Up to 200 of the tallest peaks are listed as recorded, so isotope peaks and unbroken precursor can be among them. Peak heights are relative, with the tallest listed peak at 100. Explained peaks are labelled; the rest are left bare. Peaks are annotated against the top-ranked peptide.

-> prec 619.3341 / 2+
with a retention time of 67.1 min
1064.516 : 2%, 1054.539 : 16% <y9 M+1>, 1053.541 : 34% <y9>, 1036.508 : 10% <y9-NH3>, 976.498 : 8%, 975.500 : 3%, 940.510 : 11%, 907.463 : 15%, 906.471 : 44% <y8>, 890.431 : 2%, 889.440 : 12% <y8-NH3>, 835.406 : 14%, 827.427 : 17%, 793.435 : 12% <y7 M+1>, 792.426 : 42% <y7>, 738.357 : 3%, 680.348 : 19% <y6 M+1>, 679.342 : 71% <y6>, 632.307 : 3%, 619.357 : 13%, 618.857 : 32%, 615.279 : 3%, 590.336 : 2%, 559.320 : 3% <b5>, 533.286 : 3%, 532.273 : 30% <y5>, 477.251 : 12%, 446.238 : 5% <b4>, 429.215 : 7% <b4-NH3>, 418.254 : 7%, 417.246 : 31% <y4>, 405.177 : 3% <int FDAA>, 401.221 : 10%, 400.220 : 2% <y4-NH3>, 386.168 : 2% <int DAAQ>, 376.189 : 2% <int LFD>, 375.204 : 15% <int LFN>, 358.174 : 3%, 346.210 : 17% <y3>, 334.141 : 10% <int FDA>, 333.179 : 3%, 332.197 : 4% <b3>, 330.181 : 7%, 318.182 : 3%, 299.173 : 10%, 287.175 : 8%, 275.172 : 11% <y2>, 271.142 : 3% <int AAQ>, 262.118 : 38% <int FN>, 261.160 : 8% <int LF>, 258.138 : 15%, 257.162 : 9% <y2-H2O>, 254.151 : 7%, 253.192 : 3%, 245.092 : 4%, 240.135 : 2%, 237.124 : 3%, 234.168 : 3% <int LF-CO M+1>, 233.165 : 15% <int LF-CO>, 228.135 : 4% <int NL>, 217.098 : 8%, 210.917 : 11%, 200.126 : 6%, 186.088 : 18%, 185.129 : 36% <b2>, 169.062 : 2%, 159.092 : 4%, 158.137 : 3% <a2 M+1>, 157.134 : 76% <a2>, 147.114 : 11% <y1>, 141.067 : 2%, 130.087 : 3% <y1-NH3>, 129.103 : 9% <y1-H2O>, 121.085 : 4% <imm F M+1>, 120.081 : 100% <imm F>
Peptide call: ALFNLFDAAQK
How sure: 99%
Other contenders: none
Formula: C58H88N14O16
Theoretical neutral mass: 1236.6503 Da
Bonds covered: 9 of 10
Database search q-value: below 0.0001
Observed mass: 1236.654 Da
Stretches of unproven order: A1-L2

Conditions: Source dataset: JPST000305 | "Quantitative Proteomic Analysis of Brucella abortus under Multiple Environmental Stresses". Source species: Brucella abortus. Sample details: strain: 104-M; material: cells. Digestion enzyme: trypsin. The mass spectrometer was Q Exactive.